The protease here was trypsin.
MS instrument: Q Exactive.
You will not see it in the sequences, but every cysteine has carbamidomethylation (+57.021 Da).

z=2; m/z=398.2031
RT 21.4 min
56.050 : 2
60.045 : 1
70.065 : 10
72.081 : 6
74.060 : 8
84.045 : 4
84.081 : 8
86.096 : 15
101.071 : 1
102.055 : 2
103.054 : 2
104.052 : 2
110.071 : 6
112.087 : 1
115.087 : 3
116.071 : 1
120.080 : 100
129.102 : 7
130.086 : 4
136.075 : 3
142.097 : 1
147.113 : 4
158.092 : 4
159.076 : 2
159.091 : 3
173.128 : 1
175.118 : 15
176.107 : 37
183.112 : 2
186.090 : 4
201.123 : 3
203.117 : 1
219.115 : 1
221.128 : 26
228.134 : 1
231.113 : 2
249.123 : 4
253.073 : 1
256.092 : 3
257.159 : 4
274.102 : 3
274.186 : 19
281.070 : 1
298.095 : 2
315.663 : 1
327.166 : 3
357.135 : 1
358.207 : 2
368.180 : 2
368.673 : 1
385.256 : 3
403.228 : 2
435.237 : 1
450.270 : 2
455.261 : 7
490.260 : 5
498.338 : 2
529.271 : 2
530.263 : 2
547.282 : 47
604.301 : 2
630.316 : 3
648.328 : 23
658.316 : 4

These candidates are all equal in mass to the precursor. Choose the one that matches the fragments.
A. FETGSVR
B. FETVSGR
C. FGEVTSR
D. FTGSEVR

D = FTGSEVR. Ion types: b and y; matched: 3 for A, 2 for B, 2 for C and 7 for D.

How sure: 0.99
Peak annotations:
y1: 175.118
y2: 274.186
y3: 403.228
y4: 490.260
y5: 547.282
y6: 648.328
b2: 249.123
y1-NH3: 158.092
y2-NH3: 257.159
y5-H2O: 529.271
y6-H2O: 630.316
y6-H2O^2+: 315.663
b2-H2O: 231.113
a2: 221.128
TG internal: 159.076
GSE-H2O internal: 256.092
GSE internal: 274.102
imm. S: 60.045
imm. V: 72.081
imm. T: 74.060
imm. E-H2O: 84.045
imm. E: 102.055
imm. R-NH3: 112.087
imm. F: 120.080